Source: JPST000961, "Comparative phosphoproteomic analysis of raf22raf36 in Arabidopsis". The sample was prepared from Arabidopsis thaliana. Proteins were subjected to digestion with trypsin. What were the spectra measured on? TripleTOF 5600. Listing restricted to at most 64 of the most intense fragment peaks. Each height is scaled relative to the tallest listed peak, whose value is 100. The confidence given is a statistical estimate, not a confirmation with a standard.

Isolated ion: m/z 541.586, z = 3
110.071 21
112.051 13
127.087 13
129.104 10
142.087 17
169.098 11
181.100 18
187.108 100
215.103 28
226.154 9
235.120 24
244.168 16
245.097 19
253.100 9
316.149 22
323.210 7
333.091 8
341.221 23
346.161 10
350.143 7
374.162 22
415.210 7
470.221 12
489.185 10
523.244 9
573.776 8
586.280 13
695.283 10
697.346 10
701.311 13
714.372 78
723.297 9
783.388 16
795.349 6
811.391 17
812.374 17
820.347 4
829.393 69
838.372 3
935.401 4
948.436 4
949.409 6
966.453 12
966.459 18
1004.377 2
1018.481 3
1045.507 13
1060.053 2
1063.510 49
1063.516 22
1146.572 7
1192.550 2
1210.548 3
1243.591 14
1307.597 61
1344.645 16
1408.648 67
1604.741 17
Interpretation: DVTPM(+15.99)PHN(+0.98)GC(+57.02)RPPK
How sure: high
Could also be: none close
Mods: oxidation on M5, deamidation on N8 and carbamidomethylation on C10; Formula: C67H107N21O22S2; Calculated monoisotopic mass: 1621.7341 Da; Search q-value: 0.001; Protein match: Small ribosomal subunit protein uS11c (rps11, P56802); Taxon: Arabidopsis thaliana
Labelled peaks: Imm-H at 110.07, y1-H2O at 129.10, a2 at 187.11, b2 at 215.10, y2-H2O at 226.15, int. PH at 235.12, y2 at 244.17, int. PM(+15.99) at 245.10, b3 at 316.15, y3-H2O at 323.21, y3 at 341.22, int. GC(+57.02)R at 374.16, y12+++ at 470.22, int. N(+0.98)GC(+57.02)R at 489.19, y6-NH3 at 697.35, y6 at 714.37, int. PHN(+0.98)GC(+57.02)R at 723.30, y7-NH3 at 812.37, y7 at 829.39, y8 at 966.46, y9 at 1063.51, y10 at 1210.55, y11 at 1307.60, y12-CH4SO at 1344.65, y12 at 1408.65